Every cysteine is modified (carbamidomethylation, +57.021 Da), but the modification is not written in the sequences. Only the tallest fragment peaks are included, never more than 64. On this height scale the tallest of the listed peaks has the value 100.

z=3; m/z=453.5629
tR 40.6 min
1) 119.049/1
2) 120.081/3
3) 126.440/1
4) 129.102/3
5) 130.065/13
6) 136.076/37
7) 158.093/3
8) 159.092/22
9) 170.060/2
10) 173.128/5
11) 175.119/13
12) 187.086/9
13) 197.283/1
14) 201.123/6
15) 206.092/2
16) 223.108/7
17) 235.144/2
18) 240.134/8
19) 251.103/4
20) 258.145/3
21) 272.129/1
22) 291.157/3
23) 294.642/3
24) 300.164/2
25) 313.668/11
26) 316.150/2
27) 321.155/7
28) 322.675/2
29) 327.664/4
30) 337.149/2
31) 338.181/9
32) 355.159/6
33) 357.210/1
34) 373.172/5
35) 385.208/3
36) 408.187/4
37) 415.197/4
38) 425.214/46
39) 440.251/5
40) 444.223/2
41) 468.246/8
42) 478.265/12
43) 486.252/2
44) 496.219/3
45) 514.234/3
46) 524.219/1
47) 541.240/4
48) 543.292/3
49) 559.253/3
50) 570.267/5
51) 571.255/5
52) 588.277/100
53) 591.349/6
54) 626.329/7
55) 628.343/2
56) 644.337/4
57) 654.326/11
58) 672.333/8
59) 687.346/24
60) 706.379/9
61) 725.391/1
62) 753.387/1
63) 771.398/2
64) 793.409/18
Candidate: EKDIWVYSYR
How sure: 0.99
Competing matches: n/a
Formula: C64H91N15O18 | Calculated monoisotopic mass: 1357.6667 Da | Precursor error: +0.2 ppm | Share of listed intensity explained: 72% | Cleavages seen: 8 of 9 | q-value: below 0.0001 | Taxon: Sordaria macrospora | Observed mass: 1357.667 Da
Ion assignments: y1 +R at 175.119, y2 +Y at 338.181, y3 +S at 425.214, y4 +Y at 588.277, y4 2+ at 294.642, y5 +V at 687.346, b2 +EK at 258.145, b3 +D at 373.172, b3 2+ at 187.086, b4 +I at 486.252, b5 +W at 672.333, b6 +V at 771.398, y1-NH3 at 158.093, y2-NH3 at 321.155, y3-NH3 at 408.187, y4-H2O at 570.267, y4-NH3 at 571.255, b2-H2O at 240.134, b3-H2O at 355.159, b4-H2O at 468.246, b5-H2O at 654.326, b5-H2O 2+ at 327.664, b6-H2O at 753.387, a5 at 644.337, int YS-CO at 223.108, int YS at 251.103, int KDI at 357.210, int DIW at 415.197, int KDIW at 543.292, Y immonium at 136.076, W immonium at 159.092

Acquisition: This one is from Sordaria macrospora. Recorded for this sample: strain: R19027 (wild type); genotype: wild type; genome: PRJNA391581; material: mycelium; time: 7 days; medium: BMM liquid medium; method: trypsin digestion, pH 8. Protease for the digest: trypsin.